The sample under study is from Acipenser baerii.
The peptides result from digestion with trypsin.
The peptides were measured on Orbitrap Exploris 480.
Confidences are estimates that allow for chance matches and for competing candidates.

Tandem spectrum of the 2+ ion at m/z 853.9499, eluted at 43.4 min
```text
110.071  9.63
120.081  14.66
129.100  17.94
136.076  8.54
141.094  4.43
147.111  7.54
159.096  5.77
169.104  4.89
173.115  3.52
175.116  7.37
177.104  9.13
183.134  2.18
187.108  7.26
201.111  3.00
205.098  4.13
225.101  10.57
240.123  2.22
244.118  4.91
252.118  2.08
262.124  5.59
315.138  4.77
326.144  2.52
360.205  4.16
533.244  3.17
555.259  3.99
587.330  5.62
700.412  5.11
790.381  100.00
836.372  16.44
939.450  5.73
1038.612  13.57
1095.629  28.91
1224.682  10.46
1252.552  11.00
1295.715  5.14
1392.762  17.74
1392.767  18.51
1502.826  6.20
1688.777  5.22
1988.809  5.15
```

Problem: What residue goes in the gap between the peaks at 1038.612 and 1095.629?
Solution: The two peaks differ by 57.017; this matches glycine (G), residue mass 57.021.

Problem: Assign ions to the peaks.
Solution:
- 175.116: y1
- 360.205: y3
- 587.330: y5
- 700.412: y6
- 1038.612: y9
- 1095.629: y10
- 1224.682: y11
- 1295.715: y12
- 1392.762: y13

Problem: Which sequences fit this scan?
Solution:
1) ADQPAQ[+0.9840]GPQLLNLGQR: 99%

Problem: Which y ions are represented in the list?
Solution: y1, y3, y5, y6, y9, y10, y11, y12 and y13.

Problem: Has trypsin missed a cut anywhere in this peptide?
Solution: None present.

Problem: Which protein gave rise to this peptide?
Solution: Sex hormone-binding globulin (EOD39_19403, A0A444UYB6, Acipenser ruthenus), residues 39 to 54; number of other genes with the same peptide: 1.